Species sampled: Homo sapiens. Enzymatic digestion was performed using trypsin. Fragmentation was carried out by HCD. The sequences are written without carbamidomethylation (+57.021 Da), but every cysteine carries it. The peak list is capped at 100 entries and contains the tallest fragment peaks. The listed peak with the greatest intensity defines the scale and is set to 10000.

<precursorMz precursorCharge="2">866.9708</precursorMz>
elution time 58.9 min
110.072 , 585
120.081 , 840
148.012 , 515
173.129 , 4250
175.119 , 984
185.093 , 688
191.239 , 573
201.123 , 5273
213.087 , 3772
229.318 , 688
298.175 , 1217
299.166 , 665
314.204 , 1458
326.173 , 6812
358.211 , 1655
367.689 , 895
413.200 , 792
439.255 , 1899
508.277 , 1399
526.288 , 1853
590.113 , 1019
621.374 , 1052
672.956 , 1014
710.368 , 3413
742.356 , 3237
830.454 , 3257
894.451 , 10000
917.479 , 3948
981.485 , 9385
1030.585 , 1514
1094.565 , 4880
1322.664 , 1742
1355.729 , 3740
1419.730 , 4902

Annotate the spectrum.
173.129 (a2), 175.119 (y1), 185.093 (int(SP)), 201.123 (b2), 213.087 (int(PD)), 298.175 (int(LSP)), 314.204 (b3), 326.173 (int(LPD)), 439.255 (int(ILPD)), 508.277 (b5-H2O), 526.288 (b5), 710.368 (y12^2+), 830.454 (y7-CH4SO), 894.451 (y7), 917.479 (y8-CH4SO), 981.485 (y8), 1094.565 (y9), 1355.729 (y12-CH4SO), 1419.730 (y12)

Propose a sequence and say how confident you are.
SILPDLLSPYQM[Oxidation]AIR
Confidence: confident

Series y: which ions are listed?
y1, y7, y8, y9 and y12.